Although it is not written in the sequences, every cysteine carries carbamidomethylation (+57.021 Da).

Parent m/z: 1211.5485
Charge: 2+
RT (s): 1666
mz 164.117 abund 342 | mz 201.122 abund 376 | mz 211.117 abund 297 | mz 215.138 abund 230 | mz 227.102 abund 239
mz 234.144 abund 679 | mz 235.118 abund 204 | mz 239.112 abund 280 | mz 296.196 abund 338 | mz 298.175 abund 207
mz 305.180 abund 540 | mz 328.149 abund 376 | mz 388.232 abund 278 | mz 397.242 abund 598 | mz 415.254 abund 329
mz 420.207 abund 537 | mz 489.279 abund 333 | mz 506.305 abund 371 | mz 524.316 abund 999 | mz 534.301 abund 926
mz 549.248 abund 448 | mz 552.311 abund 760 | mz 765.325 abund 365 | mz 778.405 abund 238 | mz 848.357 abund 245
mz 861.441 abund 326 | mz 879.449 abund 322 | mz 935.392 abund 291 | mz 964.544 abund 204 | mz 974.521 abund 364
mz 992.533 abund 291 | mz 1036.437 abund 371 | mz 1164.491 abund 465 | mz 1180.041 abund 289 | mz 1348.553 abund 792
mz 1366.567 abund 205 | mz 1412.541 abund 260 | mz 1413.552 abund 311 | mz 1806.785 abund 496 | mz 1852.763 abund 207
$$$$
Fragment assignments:
201.122  b2
211.117  internal TH-CO
215.138  internal TI
227.102  internal PE
234.144  y2
235.118  internal HP
239.112  internal TH
296.196  b3-H2O
305.180  y3
328.149  internal PET
397.242  b4-H2O
415.254  b4
420.207  y4
524.316  a5
534.301  b5-H2O
549.248  y5
552.311  b5
765.325  y7
778.405  b7
848.357  y8-CH4SO
861.441  b8-H2O
879.449  b8
935.392  y9-CH4SO
964.544  a9
974.521  b9-H2O
992.533  b9
1036.437  y10-CH4SO
1164.491  y12-CH4SO
1366.567  y13-CH4SO
1413.552  y13-NH3
1806.785  y17-CH4SO
Possible sequences:
1. VTITHPETLW[Oxidation]GATSM[Oxidation]TDEDASK [0.70]
Observed mass: 2421.082 Da

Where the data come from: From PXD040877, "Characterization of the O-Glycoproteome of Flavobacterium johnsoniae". The sample was prepared from Flavobacterium johnsoniae UW101. Recorded for this sample: strain: UW101; material: soluble fraction; extract: SDS-PAGE gel bands, trypsin digest. Protein cleavage by trypsin. Which instrument? Orbitrap Fusion Lumos.